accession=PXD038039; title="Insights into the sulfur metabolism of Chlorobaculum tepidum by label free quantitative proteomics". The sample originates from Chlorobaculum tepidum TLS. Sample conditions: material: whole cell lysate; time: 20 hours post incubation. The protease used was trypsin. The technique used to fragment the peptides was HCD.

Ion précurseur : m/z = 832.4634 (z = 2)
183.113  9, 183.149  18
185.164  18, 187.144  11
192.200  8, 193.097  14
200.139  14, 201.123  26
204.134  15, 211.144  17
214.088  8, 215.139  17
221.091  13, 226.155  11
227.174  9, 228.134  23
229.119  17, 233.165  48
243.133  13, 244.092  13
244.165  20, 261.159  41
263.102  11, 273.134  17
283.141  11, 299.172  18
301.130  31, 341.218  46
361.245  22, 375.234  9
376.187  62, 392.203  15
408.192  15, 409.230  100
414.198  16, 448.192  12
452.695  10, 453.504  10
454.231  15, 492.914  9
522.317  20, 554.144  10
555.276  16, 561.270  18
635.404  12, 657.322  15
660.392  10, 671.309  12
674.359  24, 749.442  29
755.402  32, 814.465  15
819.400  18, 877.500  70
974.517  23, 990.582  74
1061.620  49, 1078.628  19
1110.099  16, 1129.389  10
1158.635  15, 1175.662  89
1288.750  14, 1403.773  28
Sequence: IFDINAIQNILPHR - very strong, 99%
Modified residues: none | Formula: C76H122N22O20 | Error: -5.0 ppm | Source protein: Bifunctional enzyme LpxC/FabZ (lpxC/fabZ, Q8KBX0) | Residues: 323-336
Assigned peaks:
mz,ion
183.149,int LP-CO
200.139,int IN-CO
201.123,int DI-CO
211.144,int LP
227.174,int IL
228.134,int IN
229.119,int DI
233.165,a2
261.159,b2
263.102,int FD
299.172,int INA
341.218,int NIL
376.187,b3
392.203,y3-NH3
409.230,y3
414.198,int DINA
522.317,y4
635.404,y5
657.322,b6-NH3
749.442,y6
877.500,y7
990.582,y8
1061.620,y9
1158.635,y10-NH3
1175.662,y10
1288.750,y11
1403.773,y12